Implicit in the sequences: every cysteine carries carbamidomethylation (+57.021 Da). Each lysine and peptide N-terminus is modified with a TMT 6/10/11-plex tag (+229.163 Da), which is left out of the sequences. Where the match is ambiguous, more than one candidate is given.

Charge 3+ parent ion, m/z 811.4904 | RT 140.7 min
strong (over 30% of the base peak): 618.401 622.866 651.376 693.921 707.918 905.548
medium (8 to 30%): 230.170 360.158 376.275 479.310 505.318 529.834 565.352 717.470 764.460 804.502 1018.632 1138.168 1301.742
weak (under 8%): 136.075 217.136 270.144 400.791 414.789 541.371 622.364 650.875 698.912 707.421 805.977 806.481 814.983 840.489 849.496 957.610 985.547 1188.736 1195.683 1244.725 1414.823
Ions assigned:
376.275,y1
505.318,y2
618.401,y3
717.470,y4
804.502,y5
905.548,y6
1018.632,y7
1188.736,y9
414.789,b3^2+
957.610,b4
479.310,b4^2+
529.834,b5^2+
565.352,b6^2+
1244.725,b7
622.866,b7^2+
1301.742,b8
651.376,b8^2+
1414.823,b9
707.918,b9^2+
764.460,b10^2+
814.983,b11^2+
698.912,b9-H2O^2+
805.977,b11-H2O^2+
849.496,b12-H2O^2+
230.170,tag ion
806.481,b11-H2O^2+ isotope
Peptide: KQLETADGIITSVLEK
Match probability: 0.99
Modifications: only the fixed ones
Monoisotopic mass: 2431.4506 Da
Precursor error: -0.5 ppm
Share of listed intensity explained: 84%
Backbone bonds with an ion: 13 of 15
Protein match: Peroxisomal bifunctional enzyme (EHHADH, A0ABI8A615)
Position in protein: 414-429
Organism: Felis catus
Measured neutral mass: 2431.449 Da

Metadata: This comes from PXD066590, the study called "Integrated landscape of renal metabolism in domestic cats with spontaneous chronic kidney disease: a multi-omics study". Material from Felis catus was analysed. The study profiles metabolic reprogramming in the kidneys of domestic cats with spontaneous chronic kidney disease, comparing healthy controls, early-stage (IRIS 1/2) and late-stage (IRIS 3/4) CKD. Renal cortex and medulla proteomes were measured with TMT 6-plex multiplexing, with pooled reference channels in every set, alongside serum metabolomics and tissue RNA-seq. Conditions of this sample: material: kidney cortex. Digestion enzyme: trypsin. Measurements were performed with Orbitrap Fusion Lumos as the instrument.